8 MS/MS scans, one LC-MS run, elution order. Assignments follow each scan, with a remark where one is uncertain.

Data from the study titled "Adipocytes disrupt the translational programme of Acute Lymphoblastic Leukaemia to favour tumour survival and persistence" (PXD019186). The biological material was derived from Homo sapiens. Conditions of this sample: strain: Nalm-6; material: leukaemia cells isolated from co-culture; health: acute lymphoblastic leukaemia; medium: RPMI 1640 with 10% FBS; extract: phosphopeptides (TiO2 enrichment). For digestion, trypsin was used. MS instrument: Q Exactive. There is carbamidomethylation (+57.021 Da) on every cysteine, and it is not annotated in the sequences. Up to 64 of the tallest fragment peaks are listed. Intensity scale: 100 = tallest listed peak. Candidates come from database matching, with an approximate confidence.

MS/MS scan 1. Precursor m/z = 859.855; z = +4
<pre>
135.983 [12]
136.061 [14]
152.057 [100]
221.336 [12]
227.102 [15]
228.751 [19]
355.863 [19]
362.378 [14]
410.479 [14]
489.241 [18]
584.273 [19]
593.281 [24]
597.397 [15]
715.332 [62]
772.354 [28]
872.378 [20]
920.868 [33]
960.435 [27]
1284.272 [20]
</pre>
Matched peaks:
ion	m/z
y6	715.332
b16-H3PO4++	920.868
y7	772.354
y9	960.435
y11++	593.281
y11-H2O++	584.273
y4	489.241
int PE	227.102
Possible sequences:
* RS(+79.97)S(+79.97)EEVDGQHPAQEEVPESPQTSGPEAENR 20%
* RSS(+79.97)EEVDGQHPAQEEVPES(+79.97)PQTSGPEAENR 20%
* RS(+79.97)SEEVDGQHPAQEEVPES(+79.97)PQTSGPEAENR 20%
* something unlisted 40%
The site of the modification is ambiguous.

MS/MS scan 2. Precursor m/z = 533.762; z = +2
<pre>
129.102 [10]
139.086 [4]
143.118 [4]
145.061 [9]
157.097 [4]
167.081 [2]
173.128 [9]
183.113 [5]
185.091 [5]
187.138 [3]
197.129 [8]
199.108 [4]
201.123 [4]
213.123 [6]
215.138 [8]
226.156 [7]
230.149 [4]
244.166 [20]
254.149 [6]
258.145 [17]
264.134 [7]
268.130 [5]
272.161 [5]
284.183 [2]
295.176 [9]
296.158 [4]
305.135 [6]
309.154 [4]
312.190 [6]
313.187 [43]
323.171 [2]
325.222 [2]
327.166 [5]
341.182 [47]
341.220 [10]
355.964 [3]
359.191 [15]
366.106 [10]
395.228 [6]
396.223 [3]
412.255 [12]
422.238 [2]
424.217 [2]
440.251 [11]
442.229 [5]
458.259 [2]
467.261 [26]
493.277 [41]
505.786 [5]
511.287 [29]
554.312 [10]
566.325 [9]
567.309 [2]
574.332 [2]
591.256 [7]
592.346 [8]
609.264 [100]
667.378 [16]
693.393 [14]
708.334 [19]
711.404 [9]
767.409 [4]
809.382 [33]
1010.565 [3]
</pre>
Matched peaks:
ion	m/z
y5	609.264
b4-H2O	341.182
y3-H3PO4	313.187
y7	809.382
y5-H3PO4	511.287
y2	244.166
y6	708.334
b3	258.145
b4	359.191
b5-H2O	440.251
int PTS(+79.97)	366.106
y1-H2O	129.102
b2	145.061
y7-H3PO4	711.404
int TV-CO	173.128
int LT	215.138
int VP	197.129
y5-H2O	591.256
y2-H2O	226.156
y5++	305.135
int GLT-H2O	254.149
int TV-H2O	183.113
int GLT	272.161
int TV	201.123
int PT	199.108
a3	230.149
b5	458.259
Possible sequences:
* SGLTVPTS(+79.97)PK 99%
Modified residues: phosphorylation on S8; Calculated monoisotopic mass: 1065.5107 Da; From protein: Programmed cell death protein 4 (PDCD4, Q53EL6); Residues: 87-96

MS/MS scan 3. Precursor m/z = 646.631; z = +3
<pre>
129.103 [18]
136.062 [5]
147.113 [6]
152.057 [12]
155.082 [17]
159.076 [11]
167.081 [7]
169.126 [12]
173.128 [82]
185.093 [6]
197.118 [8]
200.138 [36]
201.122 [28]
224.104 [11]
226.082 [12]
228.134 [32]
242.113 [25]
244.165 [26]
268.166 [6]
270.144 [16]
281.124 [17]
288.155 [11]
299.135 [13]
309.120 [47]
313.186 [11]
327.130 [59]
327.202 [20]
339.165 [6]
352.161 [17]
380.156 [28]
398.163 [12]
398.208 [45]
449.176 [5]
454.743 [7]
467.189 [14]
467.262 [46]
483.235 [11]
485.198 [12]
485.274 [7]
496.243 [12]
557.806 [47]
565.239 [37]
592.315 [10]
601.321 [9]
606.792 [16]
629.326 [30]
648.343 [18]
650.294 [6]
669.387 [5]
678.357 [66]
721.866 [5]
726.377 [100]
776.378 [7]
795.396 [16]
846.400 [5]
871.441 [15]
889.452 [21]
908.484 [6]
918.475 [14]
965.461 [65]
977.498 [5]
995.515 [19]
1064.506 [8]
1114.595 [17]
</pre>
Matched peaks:
ion	m/z
y14-H3PO4++	678.357
b3	327.130
b3-H2O	309.120
y11-H3PO4++	557.806
y5-H3PO4	467.262
y5	565.239
b4-H2O	380.156
y2	244.165
int SPG	242.113
y1-H2O	129.103
int PVNSHL	648.343
y11-H3PO4	1114.595
y11++	606.792
b5-H2O	467.189
y9-H3PO4	918.475
a3	299.135
b5	485.198
b2	226.082
b4	398.163
int SPG-H2O	224.104
y3-H3PO4	313.186
y12-H3PO4++	601.321
y1	147.113
int PGSP	339.165
int LPG	268.166
y15-H3PO4++	721.866
Possible sequences:
* (-17.03)-QNTASPGSPVNSHLPGS(+79.97)PK 99%
Modified residues: cyclisation to pyroglutamate on the N-terminus and phosphorylation on S17; Calculated monoisotopic mass: 1936.8680 Da; From protein: PH and SEC7 domain-containing protein 4 (PSD4, Q8NDX1); Residues: 127-145

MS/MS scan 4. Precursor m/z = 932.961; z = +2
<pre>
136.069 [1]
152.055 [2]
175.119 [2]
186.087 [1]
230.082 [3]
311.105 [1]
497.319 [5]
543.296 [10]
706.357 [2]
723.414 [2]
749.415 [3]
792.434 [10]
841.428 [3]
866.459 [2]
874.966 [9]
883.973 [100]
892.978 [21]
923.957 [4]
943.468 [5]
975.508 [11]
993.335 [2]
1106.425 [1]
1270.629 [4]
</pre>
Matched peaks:
ion	m/z
precursor-H3PO4++	883.973
y9	975.508
b8-H3PO4	792.434
b5	497.319
precursor-H2O++	923.957
y12-H3PO4	1270.629
y7	749.415
y1	175.119
b7	723.414
Possible sequences:
* LGGLRPES(+79.97)PESLTSVSR 90%
Modified residues: phosphorylation on S8; Calculated monoisotopic mass: 1863.9092 Da; From protein: Coiled-coil domain-containing protein 86 (CCDC86, Q9H6F5); Residues: 11-27

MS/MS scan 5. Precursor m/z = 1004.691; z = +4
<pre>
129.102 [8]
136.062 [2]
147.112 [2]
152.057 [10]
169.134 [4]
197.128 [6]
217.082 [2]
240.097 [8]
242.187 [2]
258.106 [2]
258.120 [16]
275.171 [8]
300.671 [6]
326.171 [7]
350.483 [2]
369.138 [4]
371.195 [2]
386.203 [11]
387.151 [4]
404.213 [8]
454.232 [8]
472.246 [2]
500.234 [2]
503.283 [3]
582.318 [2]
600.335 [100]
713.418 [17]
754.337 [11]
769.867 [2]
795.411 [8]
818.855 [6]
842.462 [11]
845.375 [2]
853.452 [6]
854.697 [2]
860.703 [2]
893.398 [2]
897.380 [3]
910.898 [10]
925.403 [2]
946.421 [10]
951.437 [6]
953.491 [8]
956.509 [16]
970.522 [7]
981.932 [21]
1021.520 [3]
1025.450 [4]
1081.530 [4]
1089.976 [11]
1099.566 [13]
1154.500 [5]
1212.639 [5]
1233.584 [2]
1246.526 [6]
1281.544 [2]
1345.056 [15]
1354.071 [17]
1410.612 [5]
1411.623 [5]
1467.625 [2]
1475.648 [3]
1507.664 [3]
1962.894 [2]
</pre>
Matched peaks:
ion	m/z
y5	600.335
y6	713.418
y9	1099.566
y3-H2O	386.203
y7	842.462
y19-H2O++	1089.976
y15-H2O++	910.898
y3	404.213
int PVEQ	454.232
y8-NH3	953.491
y2	275.171
y1-H2O	129.102
int PVE	326.171
y8	970.522
y5++	300.671
y22-H2O++	1246.526
int PV	197.128
y10	1212.639
y20-H2O++	1154.500
int EQE-H2O	369.138
int EQE	387.151
int PV-CO	169.134
y4	503.283
int IEQ	371.195
y5-H2O	582.318
y1	147.112
int SE	217.082
b2	242.187
int EIEQ	500.234
Possible sequences:
* LKNGFPHPEPDCNPSEAASEES(+79.97)NSEIEQEIPVEQK 25%
* LKNGFPHPEPDCNPSEAAS(+79.97)EESNSEIEQEIPVEQK 25%
* LKNGFPHPEPDCNPSEAASEESNS(+79.97)EIEQEIPVEQK 20%
* LKNGFPHPEPDCNPS(+79.97)EAASEESNSEIEQEIPVEQK 20%
The site of the modification is ambiguous.
From protein: Nucleolar RNA helicase 2 (DDX21, Q9NR30); Residues: 150-184

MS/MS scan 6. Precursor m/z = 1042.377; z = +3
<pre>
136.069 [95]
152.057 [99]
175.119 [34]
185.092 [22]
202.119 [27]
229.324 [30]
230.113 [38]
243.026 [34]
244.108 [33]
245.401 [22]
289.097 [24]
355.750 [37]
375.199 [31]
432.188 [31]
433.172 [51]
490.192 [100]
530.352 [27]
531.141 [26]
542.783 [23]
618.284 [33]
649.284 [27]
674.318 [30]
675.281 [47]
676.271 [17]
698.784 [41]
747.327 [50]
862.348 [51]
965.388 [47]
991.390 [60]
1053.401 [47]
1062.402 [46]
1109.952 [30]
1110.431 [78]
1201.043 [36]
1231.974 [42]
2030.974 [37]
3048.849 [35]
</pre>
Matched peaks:
ion	m/z
b5-NH3	490.192
y8	991.390
b4-NH3	433.172
y7	862.348
y6	747.327
b6-H2O	675.281
b2	230.113
y1	175.119
y4-NH3++	244.108
y5	618.284
y3	375.199
b4-H2O	432.188
a2	202.119
b6-NH3	676.271
Possible sequences:
* QTGYGWICQECDSSS(+79.97)S(+79.97)KEDENEAER 15%
* QTGYGWICQECDSS(+79.97)S(+79.97)SKEDENEAER 15%
* QTGYGWICQECDS(+79.97)S(+79.97)SSKEDENEAER 15%
* QTGYGWICQECDS(+79.97)SSS(+79.97)KEDENEAER 15%
* something unlisted 40%
The site of the modification is ambiguous.

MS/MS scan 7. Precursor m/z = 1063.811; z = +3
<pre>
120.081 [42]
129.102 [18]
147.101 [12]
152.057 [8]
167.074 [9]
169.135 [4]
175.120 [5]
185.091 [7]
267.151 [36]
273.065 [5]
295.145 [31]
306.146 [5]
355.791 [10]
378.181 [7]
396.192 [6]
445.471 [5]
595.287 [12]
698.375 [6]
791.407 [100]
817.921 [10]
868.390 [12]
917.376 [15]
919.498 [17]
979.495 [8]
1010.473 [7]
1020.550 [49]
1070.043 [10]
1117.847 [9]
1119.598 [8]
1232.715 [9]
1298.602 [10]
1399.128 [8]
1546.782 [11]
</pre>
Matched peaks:
ion	m/z
y8	791.407
y10	1020.550
immonium F	120.081
a2	267.151
b2	295.145
y1-H2O	129.102
y9	919.498
y6	595.287
y16++	817.921
y12	1232.715
y28-H3PO4++	1399.128
y11	1119.598
b3-H2O	378.181
b3	396.192
Possible sequences:
* FFTTGSDS(+79.97)ESESSLSGEELVTKPVGGNYGK 15%
* FFTTGSDSESES(+79.97)SLSGEELVTKPVGGNYGK 15%
* FFTTGSDSESESS(+79.97)LSGEELVTKPVGGNYGK 15%
* FFTTGS(+79.97)DSESESSLSGEELVTKPVGGNYGK 15%
* something unlisted 40%
The site of the modification is ambiguous.

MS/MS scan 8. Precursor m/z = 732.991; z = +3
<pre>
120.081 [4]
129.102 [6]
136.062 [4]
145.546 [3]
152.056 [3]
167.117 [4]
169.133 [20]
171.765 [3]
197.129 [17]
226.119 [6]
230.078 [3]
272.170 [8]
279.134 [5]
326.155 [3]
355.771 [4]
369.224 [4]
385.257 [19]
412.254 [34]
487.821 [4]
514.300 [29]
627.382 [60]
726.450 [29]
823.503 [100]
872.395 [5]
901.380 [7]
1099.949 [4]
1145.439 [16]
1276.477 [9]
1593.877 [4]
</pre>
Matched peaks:
ion	m/z
y7	823.503
y5	627.382
y7++	412.254
y4	514.300
y6	726.450
int PV-CO	169.133
y3	385.257
int PV	197.129
b11-H3PO4	1145.439
b12-H3PO4	1276.477
y2	272.170
b9-H3PO4	901.380
b2-H2O	226.119
Possible sequences:
* DKPASS(+79.97)MSDDEMPVLEIPR 30%
* DKPAS(+79.97)SMSDDEMPVLEIPR 30%
* DKPASSMS(+79.97)DDEMPVLEIPR 30%
The site of the modification is ambiguous.
From protein: Transcriptional-regulating factor 1 (TRERF1, Q96PN7); Residues: 614-632